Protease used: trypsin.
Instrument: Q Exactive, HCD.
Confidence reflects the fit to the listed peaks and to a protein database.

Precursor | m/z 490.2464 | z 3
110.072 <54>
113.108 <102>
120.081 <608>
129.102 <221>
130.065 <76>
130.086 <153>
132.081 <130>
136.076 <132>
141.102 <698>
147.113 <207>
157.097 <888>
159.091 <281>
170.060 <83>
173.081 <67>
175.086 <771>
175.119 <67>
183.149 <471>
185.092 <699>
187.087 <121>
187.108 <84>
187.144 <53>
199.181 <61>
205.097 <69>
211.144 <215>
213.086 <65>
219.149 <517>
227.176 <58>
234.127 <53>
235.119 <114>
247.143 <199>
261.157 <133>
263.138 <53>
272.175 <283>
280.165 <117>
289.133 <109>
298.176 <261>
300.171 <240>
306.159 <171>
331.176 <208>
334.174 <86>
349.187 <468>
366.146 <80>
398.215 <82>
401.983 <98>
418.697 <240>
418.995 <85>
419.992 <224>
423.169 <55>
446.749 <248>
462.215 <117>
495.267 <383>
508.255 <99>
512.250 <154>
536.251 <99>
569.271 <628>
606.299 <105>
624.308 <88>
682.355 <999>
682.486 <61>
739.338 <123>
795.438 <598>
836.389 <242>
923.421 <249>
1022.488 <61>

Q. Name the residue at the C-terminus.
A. Lysine, i.e. K.

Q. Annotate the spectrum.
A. 147.113 = y1 +K; 261.157 = y2 +N; 398.215 = y3 +H; 495.267 = y4 +P; 624.308 = y5 +E; 739.338 = y6 +D; 836.389 = y7 +P; 418.697 = y7++; 923.421 = y8 +S; 462.215 = y8++; 1022.488 = y9 +V; 300.171 = b2 +IW; 129.102 = y1-H2O; 130.086 = y1-NH3; 606.299 = y5-H2O; 272.175 = a2; 334.174 = internal-FVS; 110.072 = imm(H); 120.081 = imm(F); 159.091 = imm(W)

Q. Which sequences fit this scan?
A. {"IWFVSPDEPHNK": "confident"}

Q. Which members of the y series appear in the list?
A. y1, y2, y3, y4, y5, y6, y7, y8 and y9.

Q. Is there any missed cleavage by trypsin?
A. None.